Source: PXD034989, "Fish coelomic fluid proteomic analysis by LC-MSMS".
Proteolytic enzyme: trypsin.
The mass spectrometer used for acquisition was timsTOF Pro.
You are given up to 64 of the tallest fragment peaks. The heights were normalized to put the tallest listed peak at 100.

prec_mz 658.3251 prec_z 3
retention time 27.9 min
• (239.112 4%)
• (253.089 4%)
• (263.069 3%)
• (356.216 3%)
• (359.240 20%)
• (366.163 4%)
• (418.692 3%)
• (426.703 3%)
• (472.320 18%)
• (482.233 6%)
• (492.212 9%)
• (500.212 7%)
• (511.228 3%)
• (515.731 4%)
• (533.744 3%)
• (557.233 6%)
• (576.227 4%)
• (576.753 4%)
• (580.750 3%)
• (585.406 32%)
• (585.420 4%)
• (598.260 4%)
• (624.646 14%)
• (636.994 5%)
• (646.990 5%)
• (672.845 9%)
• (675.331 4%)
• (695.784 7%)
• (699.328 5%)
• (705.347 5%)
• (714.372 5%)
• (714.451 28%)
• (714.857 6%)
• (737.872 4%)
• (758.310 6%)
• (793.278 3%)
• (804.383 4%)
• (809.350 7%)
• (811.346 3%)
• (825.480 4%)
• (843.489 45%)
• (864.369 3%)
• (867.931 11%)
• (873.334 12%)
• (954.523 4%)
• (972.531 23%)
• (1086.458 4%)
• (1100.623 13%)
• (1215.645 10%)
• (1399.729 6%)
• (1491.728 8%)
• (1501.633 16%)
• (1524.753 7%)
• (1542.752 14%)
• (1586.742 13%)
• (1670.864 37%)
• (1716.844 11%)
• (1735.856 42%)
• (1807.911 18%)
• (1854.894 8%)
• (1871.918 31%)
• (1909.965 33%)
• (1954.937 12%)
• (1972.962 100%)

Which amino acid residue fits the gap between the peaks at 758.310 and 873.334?
The peaks are 115.024 apart, matching aspartate (D) with residue mass 115.027.

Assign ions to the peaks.
y3+ +LAR	359.24
y4+ +L	472.32
y5+ +L	585.41
y6+ +E	714.45
y7+ +E	843.49
y8+ +E	972.53
y9+ +K	1100.62
y10+ +D	1215.65
y11++ +E	672.85
y12+ +M(+15.99)	1491.73
y14++ +KD	867.93
y15+ +H	1871.92
b2+ +TH	239.11
b4+ +KD	482.23
b6+ +M(+15.99)E	758.31
b7+ +D	873.33
b12+	1501.63
y7-H2O+	825.48
y8-H2O+	954.52
y13-CH4SO+	1542.75
y14-H2O+	1716.84
y15-CH4SO+	1807.91
y15-NH3+	1854.89
b8-H2O++	492.21
b9-NH3++	557.23
precursor-CH4SO+++	636.99
precursor+	1972.96
internal DM(+15.99)	263.07
internal ELL	356.22

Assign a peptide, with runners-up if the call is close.
THKDM(+15.99)EDKEEELLLAR, 99%